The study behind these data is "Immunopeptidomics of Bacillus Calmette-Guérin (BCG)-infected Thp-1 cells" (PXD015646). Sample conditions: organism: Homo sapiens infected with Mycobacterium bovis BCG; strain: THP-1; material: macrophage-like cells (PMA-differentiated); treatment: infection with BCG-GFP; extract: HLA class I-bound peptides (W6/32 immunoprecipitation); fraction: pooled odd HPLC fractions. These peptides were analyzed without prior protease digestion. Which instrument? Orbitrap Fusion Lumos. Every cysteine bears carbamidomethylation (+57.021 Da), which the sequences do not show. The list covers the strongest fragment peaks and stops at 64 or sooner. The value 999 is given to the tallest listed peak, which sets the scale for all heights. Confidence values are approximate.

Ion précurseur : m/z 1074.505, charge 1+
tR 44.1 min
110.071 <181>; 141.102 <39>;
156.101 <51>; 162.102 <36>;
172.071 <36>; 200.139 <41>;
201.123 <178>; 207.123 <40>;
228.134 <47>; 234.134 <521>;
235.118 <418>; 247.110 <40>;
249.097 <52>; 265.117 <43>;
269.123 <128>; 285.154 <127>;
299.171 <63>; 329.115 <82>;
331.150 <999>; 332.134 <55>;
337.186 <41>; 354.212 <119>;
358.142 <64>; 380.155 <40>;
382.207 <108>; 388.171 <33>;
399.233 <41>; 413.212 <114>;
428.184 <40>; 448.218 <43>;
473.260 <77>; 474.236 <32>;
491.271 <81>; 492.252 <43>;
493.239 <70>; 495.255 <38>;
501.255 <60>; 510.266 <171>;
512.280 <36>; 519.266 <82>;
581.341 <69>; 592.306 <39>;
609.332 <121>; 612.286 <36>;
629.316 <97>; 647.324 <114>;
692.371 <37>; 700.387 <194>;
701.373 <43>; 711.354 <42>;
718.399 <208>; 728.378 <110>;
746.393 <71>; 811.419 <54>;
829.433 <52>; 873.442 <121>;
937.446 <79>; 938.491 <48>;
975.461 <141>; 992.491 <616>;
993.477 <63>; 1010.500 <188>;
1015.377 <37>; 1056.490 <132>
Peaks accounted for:
329.12,y2
428.18,y3
937.45,y8
235.12,b2
519.27,b5
647.32,b6
746.39,b7
265.12,y2-CH4SO
873.44,y8-CH4SO
388.17,b4-H2O
501.26,b5-H2O
629.32,b6-H2O
728.38,b7-H2O
829.43,b8-CH4SO
207.12,a2
491.27,a5
718.40,a7
1010.50,parent-CH4SO
1056.49,parent-H2O
269.12,internal PNG
285.15,internal NGL
299.17,internal GLQ
382.21,internal PNGL
413.21,internal NGLQ
510.27,internal PNGLQ
609.33,internal PNGLQV
110.07,imm. H
Call: HPNGLQVM(ox)Y 99%
Bonds covered: 5 of 8 | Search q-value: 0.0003 | Protein match: Conserved oligomeric Golgi complex subunit 2 (COG2, Q14746)